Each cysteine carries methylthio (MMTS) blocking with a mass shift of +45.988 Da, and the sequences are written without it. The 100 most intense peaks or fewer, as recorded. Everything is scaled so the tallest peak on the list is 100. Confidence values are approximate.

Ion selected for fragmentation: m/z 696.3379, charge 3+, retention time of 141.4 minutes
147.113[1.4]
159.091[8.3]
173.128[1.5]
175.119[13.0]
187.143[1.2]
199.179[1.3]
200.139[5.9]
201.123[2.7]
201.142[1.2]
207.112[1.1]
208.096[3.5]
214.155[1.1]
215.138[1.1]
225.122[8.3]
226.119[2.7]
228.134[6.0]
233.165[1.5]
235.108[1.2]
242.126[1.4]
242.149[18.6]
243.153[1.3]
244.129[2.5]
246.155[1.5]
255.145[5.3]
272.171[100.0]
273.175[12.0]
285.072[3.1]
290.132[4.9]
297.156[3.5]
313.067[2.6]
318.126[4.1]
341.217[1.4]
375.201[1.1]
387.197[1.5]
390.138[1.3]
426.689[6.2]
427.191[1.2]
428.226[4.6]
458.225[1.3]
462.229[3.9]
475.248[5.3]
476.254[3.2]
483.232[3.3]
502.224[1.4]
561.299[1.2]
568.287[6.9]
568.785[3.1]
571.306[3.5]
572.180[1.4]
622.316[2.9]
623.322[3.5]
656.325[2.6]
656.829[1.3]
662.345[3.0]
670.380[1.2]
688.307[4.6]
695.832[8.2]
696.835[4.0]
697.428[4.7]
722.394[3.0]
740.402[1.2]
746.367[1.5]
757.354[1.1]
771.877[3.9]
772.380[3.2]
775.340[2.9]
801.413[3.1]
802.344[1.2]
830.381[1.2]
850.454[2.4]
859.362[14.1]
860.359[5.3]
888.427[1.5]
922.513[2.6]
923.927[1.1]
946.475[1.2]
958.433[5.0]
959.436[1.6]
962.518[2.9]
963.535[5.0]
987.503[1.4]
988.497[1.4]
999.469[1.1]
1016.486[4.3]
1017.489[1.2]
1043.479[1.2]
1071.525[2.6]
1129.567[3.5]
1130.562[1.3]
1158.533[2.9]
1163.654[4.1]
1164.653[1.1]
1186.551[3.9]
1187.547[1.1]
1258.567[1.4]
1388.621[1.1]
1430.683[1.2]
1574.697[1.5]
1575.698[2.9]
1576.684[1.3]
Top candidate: LQWMVDKDLVGNWDDPR (high)
PTMs: none | Elemental formula: C93H139N25O28S | Monoisotopic mass: 2085.9942 Da | Error: -1.1 ppm | Explained intensity: 58% | Bond coverage: 12 of 16 | Organism: Saccharomyces cerevisiae | Precursor neutral mass: 2085.992 Da | Residues the ladder does not order: L1-Q2, M4-K7
Marked peaks: 272.171 -> y2, 242.149 -> b2, 859.362 -> y7, 175.119 -> y1, 273.175 -> y2 13C, 159.091 -> immonium W, 225.122 -> b2-NH3, 255.145 -> y2-NH3, 860.359 -> y7 13C, 958.433 -> y8, 290.132 -> int. WM-CO, 428.226 -> b3, 688.307 -> y5, 1016.486 -> b8, 318.126 -> int. WM, 1186.551 -> y10, 1129.567 -> b9, 1071.525 -> y9, 244.129 -> int. DK, 959.436 -> y8 13C, 387.197 -> y3, 502.224 -> y4, 458.225 -> int. VDKD, 1130.562 -> b9 13C, 243.153 -> b2 13C, 802.344 -> y6, 1017.489 -> b8 13C, 830.381 -> y14²⁺, 1187.547 -> y10 13C, 999.469 -> b8-NH3, 214.155 -> a2

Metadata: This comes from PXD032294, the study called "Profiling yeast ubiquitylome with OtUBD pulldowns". Sample: Saccharomyces cerevisiae. The sample: material: whole cell lysate, affinity pulldown eluate; medium: YPD; time: mid-exponential phase. For digestion, trypsin was used. Acquisition was done on Q Exactive.